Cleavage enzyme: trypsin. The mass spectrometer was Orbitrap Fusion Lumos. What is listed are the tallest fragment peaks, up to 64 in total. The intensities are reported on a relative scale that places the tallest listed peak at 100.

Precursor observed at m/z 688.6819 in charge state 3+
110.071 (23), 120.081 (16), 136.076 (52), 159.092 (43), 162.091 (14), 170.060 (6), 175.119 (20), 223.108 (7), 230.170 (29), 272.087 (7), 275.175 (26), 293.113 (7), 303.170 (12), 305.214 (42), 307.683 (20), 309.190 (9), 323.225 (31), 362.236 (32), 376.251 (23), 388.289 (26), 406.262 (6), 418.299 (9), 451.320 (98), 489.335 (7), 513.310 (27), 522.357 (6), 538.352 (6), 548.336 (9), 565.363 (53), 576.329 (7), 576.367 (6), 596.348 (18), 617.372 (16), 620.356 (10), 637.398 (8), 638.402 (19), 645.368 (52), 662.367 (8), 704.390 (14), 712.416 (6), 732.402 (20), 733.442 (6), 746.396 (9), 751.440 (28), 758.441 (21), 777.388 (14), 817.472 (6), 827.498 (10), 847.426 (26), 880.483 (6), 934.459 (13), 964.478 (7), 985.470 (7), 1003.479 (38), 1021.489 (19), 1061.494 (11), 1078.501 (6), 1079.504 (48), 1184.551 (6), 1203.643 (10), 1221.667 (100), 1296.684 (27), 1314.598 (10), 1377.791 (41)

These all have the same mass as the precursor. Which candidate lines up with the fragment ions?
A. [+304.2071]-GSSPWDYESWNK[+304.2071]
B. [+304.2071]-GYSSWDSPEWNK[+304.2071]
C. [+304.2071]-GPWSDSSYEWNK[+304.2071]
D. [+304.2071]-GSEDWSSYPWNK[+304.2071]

C

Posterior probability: 99%
Identified fragments: Y immonium (136.08), W immonium (159.09), intact tag (305.21), b1 (362.24), y1 (451.32), y2-17 (548.34), y2 (565.36), a3 (617.37), b3 (645.37), b4 (732.40), y3 (751.44), b5 (847.43), y4 (880.48), b6 (934.46), b7-18 (1003.48), b7 (1021.49), b8 (1184.55)